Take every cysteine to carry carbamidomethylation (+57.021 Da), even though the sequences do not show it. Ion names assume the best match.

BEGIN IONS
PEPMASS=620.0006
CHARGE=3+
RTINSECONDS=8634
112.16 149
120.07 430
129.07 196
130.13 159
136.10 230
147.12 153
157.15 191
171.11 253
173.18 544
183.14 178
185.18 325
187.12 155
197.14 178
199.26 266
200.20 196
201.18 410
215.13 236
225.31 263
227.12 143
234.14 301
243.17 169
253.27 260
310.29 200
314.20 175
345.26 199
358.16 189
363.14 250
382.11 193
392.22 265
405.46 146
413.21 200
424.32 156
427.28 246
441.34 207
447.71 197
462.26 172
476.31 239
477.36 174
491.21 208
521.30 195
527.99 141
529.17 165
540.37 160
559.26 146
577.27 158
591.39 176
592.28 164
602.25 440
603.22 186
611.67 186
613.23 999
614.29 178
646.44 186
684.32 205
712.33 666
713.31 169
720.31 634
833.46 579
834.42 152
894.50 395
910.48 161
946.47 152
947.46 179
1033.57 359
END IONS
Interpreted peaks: 147.12 is y(1) +K, 234.14 is y(2) +S, 363.14 is y(3) +E, 476.31 is y(4) +I, 591.39 is y(5) +D, 720.31 is y(6) +E, 833.46 is y(7) +I, 946.47 is y(8) +L, 1033.57 is y(9) +S, 253.27 is b(2) +(+26)-IL, 310.29 is b(3) +G, 441.34 is b(4) +M, 613.23 is b(6) +GD, 712.33 is b(7) +V, 413.21 is b(8)++ +L, 129.07 is y(1)-H2O, 894.50 is b(9)-H2O, 447.71 is b(9)-H2O++, 112.16 is a(1), 614.29 is b(6) M+1, 713.31 is b(7) M+1, 834.42 is y(7) M+1
ID: (+26)-ILGMGDVLSLIEDIESK
Assignment confidence: 85%
Not ruled out: -
PTMs: an acetaldehyde adduct on the N-terminus; Mass error: -0.3 ppm; Backbone bonds with an ion: 14 of 16; Measured neutral mass: 1856.980 Da

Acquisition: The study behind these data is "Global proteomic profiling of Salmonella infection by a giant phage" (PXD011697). Recorded for this sample: organism: Salmonella enterica serovar Typhimurium; material: cells; medium: M9CA medium with glucose. The peptides come from proteins digested with trypsin. The mass spectrometer used for acquisition was Orbitrap Fusion Lumos. Fragment masses are of low resolution, good to about 0.5 m/z.